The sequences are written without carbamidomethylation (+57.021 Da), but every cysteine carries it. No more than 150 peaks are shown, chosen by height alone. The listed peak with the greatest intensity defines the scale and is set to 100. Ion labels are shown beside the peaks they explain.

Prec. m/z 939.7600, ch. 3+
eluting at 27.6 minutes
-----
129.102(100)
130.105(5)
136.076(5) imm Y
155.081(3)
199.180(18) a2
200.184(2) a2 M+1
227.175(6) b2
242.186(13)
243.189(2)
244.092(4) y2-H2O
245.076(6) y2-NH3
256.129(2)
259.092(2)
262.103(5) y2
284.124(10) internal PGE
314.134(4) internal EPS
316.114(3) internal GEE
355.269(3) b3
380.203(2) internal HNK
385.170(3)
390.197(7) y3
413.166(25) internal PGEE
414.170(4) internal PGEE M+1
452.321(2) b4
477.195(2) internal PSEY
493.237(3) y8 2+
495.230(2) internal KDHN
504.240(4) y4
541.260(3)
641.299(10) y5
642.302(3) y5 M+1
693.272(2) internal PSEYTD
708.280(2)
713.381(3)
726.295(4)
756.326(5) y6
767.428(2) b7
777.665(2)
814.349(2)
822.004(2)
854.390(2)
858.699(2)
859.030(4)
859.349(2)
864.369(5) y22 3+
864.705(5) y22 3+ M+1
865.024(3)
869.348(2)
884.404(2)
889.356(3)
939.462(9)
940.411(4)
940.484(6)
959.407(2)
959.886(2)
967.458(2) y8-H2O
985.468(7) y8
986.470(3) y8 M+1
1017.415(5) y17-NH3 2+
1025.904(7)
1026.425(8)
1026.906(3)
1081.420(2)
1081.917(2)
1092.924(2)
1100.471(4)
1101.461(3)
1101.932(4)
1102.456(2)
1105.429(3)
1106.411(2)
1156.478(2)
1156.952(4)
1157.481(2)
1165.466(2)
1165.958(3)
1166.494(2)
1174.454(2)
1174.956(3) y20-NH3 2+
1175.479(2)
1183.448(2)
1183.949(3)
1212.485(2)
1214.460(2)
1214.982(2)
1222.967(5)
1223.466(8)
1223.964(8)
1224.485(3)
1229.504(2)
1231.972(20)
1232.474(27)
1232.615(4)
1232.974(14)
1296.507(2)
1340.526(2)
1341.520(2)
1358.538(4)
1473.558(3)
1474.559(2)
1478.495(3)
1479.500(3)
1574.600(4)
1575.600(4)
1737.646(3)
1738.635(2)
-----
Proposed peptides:
1. LLKPGEEPSEYTDEEDTKDHNKQD - 0.90
PTMs: none
Elemental formula: C118H181N31O49
Monoisotopic mass: 2816.2624 Da
Precursor mass error: -1.5 ppm
Intensity explained: 30%
Bonds covered: 10 of 23
Protein match: Membrane-associated progesterone receptor component 2 (PGRMC2, O15173)
Protein's organism: Homo sapiens
Measured neutral mass: 2816.258 Da

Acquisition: organism=Homo sapiens. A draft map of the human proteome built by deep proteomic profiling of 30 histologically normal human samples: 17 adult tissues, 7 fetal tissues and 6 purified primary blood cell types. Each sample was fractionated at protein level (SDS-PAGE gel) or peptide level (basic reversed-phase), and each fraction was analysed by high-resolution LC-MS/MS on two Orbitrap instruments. Sample conditions: clinical group: histologically normal; time: fetal; material: liver; extract: basic reversed-phase peptide fractionation; method: basic reversed-phase fractionation, LTQ Orbitrap Elite; fraction: 15. Fragmentation method: HCD.